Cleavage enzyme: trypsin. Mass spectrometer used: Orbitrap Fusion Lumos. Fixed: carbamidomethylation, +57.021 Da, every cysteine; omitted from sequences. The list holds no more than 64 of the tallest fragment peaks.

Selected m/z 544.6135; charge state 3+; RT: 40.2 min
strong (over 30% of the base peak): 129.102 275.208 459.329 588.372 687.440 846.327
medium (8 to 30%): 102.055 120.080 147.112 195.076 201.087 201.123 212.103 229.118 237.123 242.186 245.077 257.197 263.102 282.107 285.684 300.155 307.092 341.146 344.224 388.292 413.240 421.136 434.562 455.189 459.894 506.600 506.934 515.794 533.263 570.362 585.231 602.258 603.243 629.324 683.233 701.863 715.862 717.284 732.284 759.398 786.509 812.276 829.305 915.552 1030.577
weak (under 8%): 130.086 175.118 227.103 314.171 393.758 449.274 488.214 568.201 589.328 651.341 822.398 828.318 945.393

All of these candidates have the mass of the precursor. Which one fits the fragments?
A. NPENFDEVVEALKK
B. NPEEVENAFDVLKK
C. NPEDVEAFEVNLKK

Option A: NPENFDEVVEALKK.

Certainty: 99%
Interpreted peaks:
* 102.055 = Imm-E
* 120.080 = Imm-F
* 129.102 = y1-H2O+
* 130.086 = y1-NH3+
* 147.112 = y1+
* 195.076 = b2-NH3+
* 201.087 = EA internal
* 201.123 = EV-CO internal
* 212.103 = b2+
* 227.103 = PE internal
* 229.118 = EV internal
* 242.186 = LK internal
* 245.077 = DE internal
* 257.197 = y2-H2O+
* 263.102 = FD internal
* 275.208 = y2+
* 285.684 = y5-H2O++
* 300.155 = VEA internal
* 314.171 = EAL internal
* 341.146 = b3+
* 344.224 = y6++
* 388.292 = y3+
* 393.758 = y7++
* 413.240 = VEAL internal
* 449.274 = y8-H2O++
* 455.189 = b4+
* 459.329 = y4+
* 488.214 = PENF internal
* 506.600 = y13+++
* 506.934 = y13+++ M+1
* 515.794 = y9++
* 570.362 = y5-H2O+
* 585.231 = b5-NH3+
* 588.372 = y5+
* 589.328 = y10++
* 602.258 = b5+
* 603.243 = PENFD internal
* 687.440 = y6+
* 701.863 = y12-H2O++
* 717.284 = b6+
* 732.284 = PENFDE internal
* 759.398 = y13++
* 786.509 = y7+
* 828.318 = b7-H2O+
* 829.305 = b7-NH3+
* 846.327 = b7+
* 915.552 = y8+
* 945.393 = b8+
* 1030.577 = y9+